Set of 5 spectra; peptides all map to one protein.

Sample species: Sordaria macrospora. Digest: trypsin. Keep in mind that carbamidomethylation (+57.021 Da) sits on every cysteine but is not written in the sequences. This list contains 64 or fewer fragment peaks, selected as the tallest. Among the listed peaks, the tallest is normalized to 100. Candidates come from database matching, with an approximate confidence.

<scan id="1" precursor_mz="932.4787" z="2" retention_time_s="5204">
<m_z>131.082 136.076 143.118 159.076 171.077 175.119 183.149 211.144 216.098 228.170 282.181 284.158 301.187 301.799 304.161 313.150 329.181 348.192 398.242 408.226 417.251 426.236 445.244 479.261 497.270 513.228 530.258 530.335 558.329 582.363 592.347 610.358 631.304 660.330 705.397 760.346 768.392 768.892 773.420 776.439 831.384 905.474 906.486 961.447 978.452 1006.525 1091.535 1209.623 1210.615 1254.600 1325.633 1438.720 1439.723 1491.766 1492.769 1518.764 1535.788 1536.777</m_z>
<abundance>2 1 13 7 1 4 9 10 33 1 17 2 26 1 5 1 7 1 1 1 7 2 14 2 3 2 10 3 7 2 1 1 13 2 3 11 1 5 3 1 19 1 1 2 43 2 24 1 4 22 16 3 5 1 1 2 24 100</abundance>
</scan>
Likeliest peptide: SAGIPLAYIFAETPEER [0.99]
Interpreted peaks: 131.082 [a2+], 136.076 [immonium Y], 159.076 [b2+], 175.119 [y1+], 183.149 [internal IP-CO], 211.144 [internal IP], 216.098 [b3+], 282.181 [internal PLA], 301.187 [a4+], 304.161 [y2+], 329.181 [b4+], 348.192 [internal LAY], 398.242 [a5+], 408.226 [b5-H2O+], 426.236 [b5+], 445.244 [internal PLAY], 513.228 [y4-NH3+], 530.258 [y4+], 558.329 [internal PLAYI], 582.363 [a7+], 592.347 [b7-H2O+], 610.358 [b7+], 631.304 [y5+], 705.397 [internal PLAYIF], 760.346 [y6+], 768.392 [y13++], 773.420 [b8+], 831.384 [y7+], 978.452 [y8+], 1091.535 [y9+], 1254.600 [y10+], 1325.633 [y11+], 1438.720 [y12+], 1439.723 [y12+ isotope]

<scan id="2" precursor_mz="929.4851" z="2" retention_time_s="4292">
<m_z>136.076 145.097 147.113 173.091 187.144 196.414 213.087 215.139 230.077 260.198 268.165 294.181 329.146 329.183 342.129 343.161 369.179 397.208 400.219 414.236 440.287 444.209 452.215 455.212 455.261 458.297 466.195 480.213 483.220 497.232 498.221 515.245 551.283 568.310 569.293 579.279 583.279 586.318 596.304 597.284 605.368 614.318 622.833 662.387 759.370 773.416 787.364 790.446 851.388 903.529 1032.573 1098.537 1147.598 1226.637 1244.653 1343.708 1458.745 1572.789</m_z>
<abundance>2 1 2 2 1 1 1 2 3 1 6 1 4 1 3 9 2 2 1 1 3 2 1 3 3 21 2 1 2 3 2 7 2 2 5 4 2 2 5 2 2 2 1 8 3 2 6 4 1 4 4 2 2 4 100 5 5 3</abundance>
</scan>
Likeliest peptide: ATLNDVPDEIQGFPTIK [0.99]
Interpreted peaks: 145.097 [a2+], 147.113 [y1+], 173.091 [b2+], 187.144 [internal TL-CO], 213.087 [internal PD], 215.139 [internal TL], 230.077 [internal ND], 260.198 [y2+], 268.165 [b3-H2O+], 329.146 [internal NDV], 329.183 [internal TLN], 342.129 [internal PDE], 343.161 [internal LND], 400.219 [b4+], 440.287 [y4-H2O+], 444.209 [internal TLND], 455.212 [internal PDEI], 458.297 [y4+], 497.232 [b5-H2O+], 498.221 [b5-NH3+], 515.245 [b5+], 586.318 [a6+], 596.304 [b6-H2O+], 597.284 [b6-NH3+], 605.368 [y5+], 614.318 [b6+], 622.833 [y11++], 662.387 [y6+], 773.416 [y7-NH3+], 790.446 [y7+], 903.529 [y8+], 1032.573 [y9+], 1147.598 [y10+], 1226.637 [y11-H2O+], 1244.653 [y11+], 1343.708 [y12+], 1458.745 [y13+], 1572.789 [y14+]

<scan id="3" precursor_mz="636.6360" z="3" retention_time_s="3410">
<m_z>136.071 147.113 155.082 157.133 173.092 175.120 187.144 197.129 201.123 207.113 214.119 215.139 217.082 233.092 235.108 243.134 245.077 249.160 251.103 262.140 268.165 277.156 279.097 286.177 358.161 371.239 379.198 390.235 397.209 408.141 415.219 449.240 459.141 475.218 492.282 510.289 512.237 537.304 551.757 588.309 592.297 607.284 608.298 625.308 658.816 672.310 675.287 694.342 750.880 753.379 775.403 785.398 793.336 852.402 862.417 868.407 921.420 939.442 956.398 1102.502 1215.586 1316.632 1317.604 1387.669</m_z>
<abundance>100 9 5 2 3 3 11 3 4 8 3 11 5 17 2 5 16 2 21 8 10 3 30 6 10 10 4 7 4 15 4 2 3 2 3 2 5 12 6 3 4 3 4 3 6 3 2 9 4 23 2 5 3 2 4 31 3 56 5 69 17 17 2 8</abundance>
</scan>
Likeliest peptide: YDELATLYAN[Deamidated]SEFKDK [0.99]
Interpreted peaks: 147.113 [y1+], 155.082 [internal AT-H2O], 173.092 [internal AT], 187.144 [internal TL-CO], 197.129 [internal TL-H2O], 207.113 [internal YA-CO], 215.139 [internal TL], 217.082 [internal SE], 235.108 [internal YA], 243.134 [internal EL], 245.077 [internal DE], 249.160 [internal LY-CO], 251.103 [a2+], 262.140 [y2+], 268.165 [internal LAT-H2O], 277.156 [internal LY], 279.097 [b2+], 286.177 [internal LAT], 358.161 [internal DEL], 390.235 [y3+], 408.141 [b3+], 415.219 [internal ELAT], 449.240 [internal ATLY], 537.304 [y4+], 551.757 [y9++], 608.298 [y10++], 658.816 [y11++], 694.342 [y12++], 750.880 [y13++], 753.379 [y6+], 868.407 [y7+], 939.442 [y8+], 1102.502 [y9+], 1215.586 [y10+], 1316.632 [y11+], 1387.669 [y12+]

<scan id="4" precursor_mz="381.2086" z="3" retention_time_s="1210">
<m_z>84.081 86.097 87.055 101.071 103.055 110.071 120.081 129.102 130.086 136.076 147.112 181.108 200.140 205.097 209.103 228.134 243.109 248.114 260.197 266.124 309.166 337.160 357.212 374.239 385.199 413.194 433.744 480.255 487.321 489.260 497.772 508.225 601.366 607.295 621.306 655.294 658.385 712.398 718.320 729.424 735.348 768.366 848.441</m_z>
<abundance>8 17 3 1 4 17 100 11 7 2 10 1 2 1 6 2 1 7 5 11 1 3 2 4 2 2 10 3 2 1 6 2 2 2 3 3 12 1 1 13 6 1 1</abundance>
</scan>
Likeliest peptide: FGAHAGNLNLK [0.99]
Interpreted peaks: 84.081 [immonium K-NH3], 86.097 [immonium L/I], 87.055 [immonium N], 110.071 [immonium H], 120.081 [immonium F], 129.102 [y1-H2O+], 130.086 [y1-NH3+], 147.112 [y1+], 181.108 [internal AH-CO], 200.140 [internal NL-CO], 205.097 [b2+], 209.103 [internal AH], 228.134 [internal NL], 243.109 [internal AGN], 260.197 [y2+], 266.124 [internal GAH], 337.160 [internal GAHA], 357.212 [y3-NH3+], 374.239 [y3+], 385.199 [a4+], 413.194 [b4+], 433.744 [y8++], 487.321 [y4+], 497.772 [y10++], 601.366 [y5+], 655.294 [b7+], 658.385 [y6+], 712.398 [y7-NH3+], 729.424 [y7+]

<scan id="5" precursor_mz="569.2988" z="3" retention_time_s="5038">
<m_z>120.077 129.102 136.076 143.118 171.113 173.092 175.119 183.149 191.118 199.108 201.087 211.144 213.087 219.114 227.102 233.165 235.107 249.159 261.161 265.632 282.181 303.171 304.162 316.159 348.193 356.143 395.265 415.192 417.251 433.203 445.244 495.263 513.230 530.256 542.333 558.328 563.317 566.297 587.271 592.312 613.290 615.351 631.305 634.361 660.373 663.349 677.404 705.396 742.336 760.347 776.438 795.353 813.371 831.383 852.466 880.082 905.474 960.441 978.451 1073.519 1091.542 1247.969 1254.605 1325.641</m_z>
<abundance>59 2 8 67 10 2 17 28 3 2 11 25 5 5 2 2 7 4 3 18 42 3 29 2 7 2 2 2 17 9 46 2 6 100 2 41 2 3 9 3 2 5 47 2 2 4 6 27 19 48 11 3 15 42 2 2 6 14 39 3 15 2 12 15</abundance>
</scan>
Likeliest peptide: GIPLAYIFAETPEER [0.99]
Interpreted peaks: 136.076 [immonium Y], 143.118 [a2+], 171.113 [b2+], 173.092 [internal AE-CO], 175.119 [y1+], 183.149 [internal IP-CO], 191.118 [internal FA-CO], 199.108 [internal TP], 201.087 [internal AE], 211.144 [internal IP], 219.114 [internal FA], 227.102 [internal PE], 233.165 [internal IF-CO], 235.107 [internal AY], 261.161 [internal IF], 265.632 [y4++], 282.181 [internal PLA], 304.162 [y2+], 316.159 [y5++], 348.193 [internal LAY], 356.143 [internal PEE], 395.265 [internal IPLA], 415.192 [y3-H2O+], 433.203 [y3+], 445.244 [internal PLAY], 495.263 [internal AYIF], 513.230 [y4-NH3+], 530.256 [y4+], 558.328 [internal PLAYI], 613.290 [y5-H2O+], 615.351 [b6+], 631.305 [y5+], 705.396 [internal PLAYIF], 742.336 [y6-H2O+], 760.347 [y6+], 813.371 [y7-H2O+], 831.383 [y7+], 960.441 [y8-H2O+], 978.451 [y8+], 1073.519 [y9-H2O+], 1091.542 [y9+], 1254.605 [y10+], 1325.641 [y11+]

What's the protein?
Protein disulfide-isomerase (SMACR_00384, A0A8S8ZR77).

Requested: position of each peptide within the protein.
SAGIPLAYIFAETPEER (243-259), GIPLAYIFAETPEER (245-259), FGAHAGNLNLK (287-297), YDELATLYANSEFKDK (395-410), ATLNDVPDEIQGFPTIK (418-434).

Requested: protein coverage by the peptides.
The covered part amounts to 61 of 505 residues (12%).